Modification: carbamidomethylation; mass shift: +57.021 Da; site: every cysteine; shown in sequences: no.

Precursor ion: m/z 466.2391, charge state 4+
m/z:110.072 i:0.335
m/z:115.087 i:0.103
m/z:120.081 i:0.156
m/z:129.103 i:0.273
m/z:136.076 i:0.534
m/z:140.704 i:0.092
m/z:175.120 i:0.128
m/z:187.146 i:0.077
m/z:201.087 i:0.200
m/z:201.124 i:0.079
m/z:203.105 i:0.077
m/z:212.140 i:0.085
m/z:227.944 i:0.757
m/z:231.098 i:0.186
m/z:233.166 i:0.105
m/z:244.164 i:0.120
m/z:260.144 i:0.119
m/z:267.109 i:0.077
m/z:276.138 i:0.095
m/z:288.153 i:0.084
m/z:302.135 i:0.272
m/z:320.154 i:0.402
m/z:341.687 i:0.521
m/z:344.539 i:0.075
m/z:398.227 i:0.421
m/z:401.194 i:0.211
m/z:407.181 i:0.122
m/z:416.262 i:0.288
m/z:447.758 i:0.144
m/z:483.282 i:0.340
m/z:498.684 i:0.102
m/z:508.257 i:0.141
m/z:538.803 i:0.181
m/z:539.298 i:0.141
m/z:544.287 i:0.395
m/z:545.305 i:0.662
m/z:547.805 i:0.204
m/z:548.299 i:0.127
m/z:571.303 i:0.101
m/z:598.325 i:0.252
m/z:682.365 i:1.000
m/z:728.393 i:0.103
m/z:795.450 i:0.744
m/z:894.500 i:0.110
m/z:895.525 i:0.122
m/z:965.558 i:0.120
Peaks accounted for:
| m/z | ion |
|---|---|
| 682.365 | y5 |
| 795.450 | y6 |
| 545.305 | y4 |
| 136.076 | imm Y |
| 341.687 | y5^2+ |
| 398.227 | y6^2+ |
| 483.282 | y8^2+ |
| 110.072 | imm H |
| 416.262 | y3 |
| 302.135 | internal TEA |
| 598.325 | y10^2+ |
| 547.805 | y9^2+ |
| 201.087 | internal EA |
| 231.098 | internal TE |
| 538.803 | y9-H2O^2+ |
| 447.758 | y7^2+ |
| 539.298 | y9-NH3^2+ |
| 175.120 | y1 |
| 407.181 | b3 |
| 965.558 | y8 |
| 260.144 | internal KM |
| 894.500 | y7 |
| 728.393 | y12^2+ |
| 276.138 | b2 |
| 212.140 | b2-CH4SO |
| 203.105 | internal TE-CO |
| 267.109 | internal HE |
ID: M[+15.9949]KMPYTEAVIHEIQR
Assignment confidence: 50%
Alternatives: MKM[+15.9949]PYTEAVIHEIQR 45%
Same sequence; the site is what is uncertain.

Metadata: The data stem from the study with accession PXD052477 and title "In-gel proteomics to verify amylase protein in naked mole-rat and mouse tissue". Species in the dataset: Mus musculus and Heterocephalus glaber. Sample conditions: extract: in-gel tryptic digest. The digest was prepared with trypsin. Note that the data were acquired on Orbitrap Exploris 480 with HCD fragmentation.